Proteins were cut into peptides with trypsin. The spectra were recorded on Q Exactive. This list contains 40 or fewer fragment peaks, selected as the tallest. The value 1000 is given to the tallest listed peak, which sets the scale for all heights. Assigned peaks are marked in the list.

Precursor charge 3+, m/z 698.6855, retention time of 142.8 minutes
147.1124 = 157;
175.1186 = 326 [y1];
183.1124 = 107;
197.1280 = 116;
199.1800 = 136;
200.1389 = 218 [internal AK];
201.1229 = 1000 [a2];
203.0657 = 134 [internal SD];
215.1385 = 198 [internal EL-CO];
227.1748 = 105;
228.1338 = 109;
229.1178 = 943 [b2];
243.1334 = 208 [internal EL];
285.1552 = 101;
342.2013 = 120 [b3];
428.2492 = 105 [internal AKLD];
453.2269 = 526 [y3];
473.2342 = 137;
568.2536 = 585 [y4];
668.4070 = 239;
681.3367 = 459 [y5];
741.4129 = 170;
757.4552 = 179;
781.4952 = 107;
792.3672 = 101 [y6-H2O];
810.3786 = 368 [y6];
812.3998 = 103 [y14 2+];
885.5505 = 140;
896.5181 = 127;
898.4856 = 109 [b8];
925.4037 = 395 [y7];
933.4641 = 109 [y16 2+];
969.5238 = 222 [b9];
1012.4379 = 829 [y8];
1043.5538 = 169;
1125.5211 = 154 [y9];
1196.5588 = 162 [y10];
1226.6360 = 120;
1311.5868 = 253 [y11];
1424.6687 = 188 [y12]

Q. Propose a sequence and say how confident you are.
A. VELEAKLDALSDEIDFMR
Estimated confidence: 0.99

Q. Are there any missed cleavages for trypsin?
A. missed=1; after K6.

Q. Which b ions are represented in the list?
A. b2, b3, b8 and b9.